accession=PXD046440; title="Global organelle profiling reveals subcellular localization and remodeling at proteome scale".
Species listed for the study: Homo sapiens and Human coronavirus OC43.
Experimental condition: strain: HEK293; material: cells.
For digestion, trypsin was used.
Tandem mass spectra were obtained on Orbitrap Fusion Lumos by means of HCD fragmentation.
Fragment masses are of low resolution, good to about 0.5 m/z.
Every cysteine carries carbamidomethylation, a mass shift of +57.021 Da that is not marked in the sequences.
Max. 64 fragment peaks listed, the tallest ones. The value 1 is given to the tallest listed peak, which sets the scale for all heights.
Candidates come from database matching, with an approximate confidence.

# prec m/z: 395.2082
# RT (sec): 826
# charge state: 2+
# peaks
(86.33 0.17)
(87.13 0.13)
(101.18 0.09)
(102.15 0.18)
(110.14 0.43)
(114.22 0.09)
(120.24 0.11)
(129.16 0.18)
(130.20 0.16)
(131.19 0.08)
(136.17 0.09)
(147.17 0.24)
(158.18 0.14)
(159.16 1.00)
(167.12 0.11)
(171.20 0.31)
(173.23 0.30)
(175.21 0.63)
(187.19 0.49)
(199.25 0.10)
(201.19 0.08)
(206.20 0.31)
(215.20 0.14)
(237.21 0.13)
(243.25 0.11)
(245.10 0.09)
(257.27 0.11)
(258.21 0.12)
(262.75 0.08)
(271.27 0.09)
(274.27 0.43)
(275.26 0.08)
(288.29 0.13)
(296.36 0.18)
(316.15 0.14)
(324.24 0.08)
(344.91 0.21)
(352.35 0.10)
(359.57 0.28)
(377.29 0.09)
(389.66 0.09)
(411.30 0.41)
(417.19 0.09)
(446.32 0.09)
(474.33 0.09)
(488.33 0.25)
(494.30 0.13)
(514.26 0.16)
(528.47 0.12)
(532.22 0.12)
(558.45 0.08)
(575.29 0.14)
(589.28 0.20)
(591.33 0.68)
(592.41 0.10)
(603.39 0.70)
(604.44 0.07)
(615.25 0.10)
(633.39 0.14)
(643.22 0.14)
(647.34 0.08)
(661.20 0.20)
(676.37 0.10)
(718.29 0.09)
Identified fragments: 175.21: y(1)+, 288.29: y(2)+, 417.19: y(3)+, 532.22: y(4)+, 603.39: y(5)+, 187.19: b(2)+, 258.21: b(3)+, 615.25: b(6)+, 158.18: y(1)-NH3+, 271.27: y(2)-NH3+, 159.16: a(2)+, 86.33: immonium L/I, 604.44: y(5)+ 13C
Plausible peptides:
1) SVADELR (secure, 98%)
Modifications: none
Explained intensity: 31%
Cleavages seen: 5 of 6
Measured neutral mass: 788.402 Da